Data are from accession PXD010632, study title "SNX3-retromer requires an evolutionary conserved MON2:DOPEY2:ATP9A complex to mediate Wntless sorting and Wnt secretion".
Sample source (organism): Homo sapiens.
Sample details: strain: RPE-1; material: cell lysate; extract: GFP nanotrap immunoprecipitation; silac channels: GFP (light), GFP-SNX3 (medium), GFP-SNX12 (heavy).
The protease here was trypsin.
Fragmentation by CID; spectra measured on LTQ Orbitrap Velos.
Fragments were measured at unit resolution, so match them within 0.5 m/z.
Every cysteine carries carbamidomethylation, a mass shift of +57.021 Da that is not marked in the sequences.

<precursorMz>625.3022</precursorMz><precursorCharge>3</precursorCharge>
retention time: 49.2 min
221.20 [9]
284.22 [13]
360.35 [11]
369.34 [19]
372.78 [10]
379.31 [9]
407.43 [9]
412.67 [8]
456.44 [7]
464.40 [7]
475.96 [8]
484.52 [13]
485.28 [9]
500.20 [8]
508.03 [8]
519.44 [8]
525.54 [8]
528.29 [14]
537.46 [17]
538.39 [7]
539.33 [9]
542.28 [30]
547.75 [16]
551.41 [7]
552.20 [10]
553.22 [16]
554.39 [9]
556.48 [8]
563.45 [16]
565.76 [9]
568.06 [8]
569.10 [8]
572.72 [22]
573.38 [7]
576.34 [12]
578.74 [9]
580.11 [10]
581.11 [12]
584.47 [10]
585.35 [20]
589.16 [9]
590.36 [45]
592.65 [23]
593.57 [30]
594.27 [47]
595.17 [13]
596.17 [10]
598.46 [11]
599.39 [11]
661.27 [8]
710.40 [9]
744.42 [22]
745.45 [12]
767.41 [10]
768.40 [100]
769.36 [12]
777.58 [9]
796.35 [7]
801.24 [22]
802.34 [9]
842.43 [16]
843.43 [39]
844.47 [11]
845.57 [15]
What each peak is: y6 (744.42), b11²⁺ (537.46), b8 (842.43), b5 (553.22), b17²⁺ (845.57), y2 (284.22), y6+i (745.45), b12²⁺ (565.76), y4 (500.20), y13²⁺ (661.27), y9-H2O²⁺ (464.40), y11-H2O²⁺ (551.41), b16²⁺ (796.35), b9-H2O²⁺ (456.44)
Top hit: HTSVQTTSSGSGPFTDVR[+10.0083]
Estimated confidence: 0.55